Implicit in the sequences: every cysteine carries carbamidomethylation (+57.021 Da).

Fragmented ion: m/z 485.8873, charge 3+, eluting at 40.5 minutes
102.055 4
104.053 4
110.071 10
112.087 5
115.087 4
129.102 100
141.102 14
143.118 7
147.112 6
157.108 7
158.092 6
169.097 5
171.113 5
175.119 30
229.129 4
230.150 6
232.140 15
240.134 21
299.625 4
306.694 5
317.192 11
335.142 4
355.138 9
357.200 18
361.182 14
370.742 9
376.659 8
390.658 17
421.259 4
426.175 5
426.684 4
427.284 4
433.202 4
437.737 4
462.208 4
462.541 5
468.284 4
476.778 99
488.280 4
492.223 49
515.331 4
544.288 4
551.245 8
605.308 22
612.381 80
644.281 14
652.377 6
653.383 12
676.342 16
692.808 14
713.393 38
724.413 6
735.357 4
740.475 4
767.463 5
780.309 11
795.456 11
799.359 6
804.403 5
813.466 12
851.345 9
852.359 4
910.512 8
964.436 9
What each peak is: 175.119 [y1] | 232.140 [y2] | 361.182 [y3] | 605.308 [y5] | 676.342 [y6] | 804.403 [y7] | 551.245 [y9++] | 644.281 [y11++] | 692.808 [y12++] | 462.208 [y12+++] | 169.097 [b2] | 492.223 [b5] | 780.309 [b7] | 390.658 [b7++] | 851.345 [b8] | 426.175 [b8++] | 964.436 [b9] | 157.108 [y1-H2O] | 158.092 [y1-NH3] | 141.102 [a2] | 102.055 [E immonium] | 104.053 [M immonium] | 110.071 [H immonium] | 112.087 [R-NH3 immonium] | 462.541 [y12+++ iso1]
Likeliest peptide: APGEHCQAIMEGR
Match confidence: secure
Elemental formula: C58H94N20O20S2
Theoretical neutral mass: 1454.6395 Da
Matched intensity: 35%
Bonds covered: 11 of 12
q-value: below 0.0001
Protein match: DNA polymerase III subunit gamma/tau (dnaX, Q1MN29)
Precursor neutral mass: 1454.640 Da
Residues whose order the peaks leave open: G3-E4

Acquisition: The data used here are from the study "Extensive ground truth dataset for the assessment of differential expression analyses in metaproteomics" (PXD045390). The protein sample was treated with trypsin for digestion. Measured on Orbitrap Exploris 480 (HCD).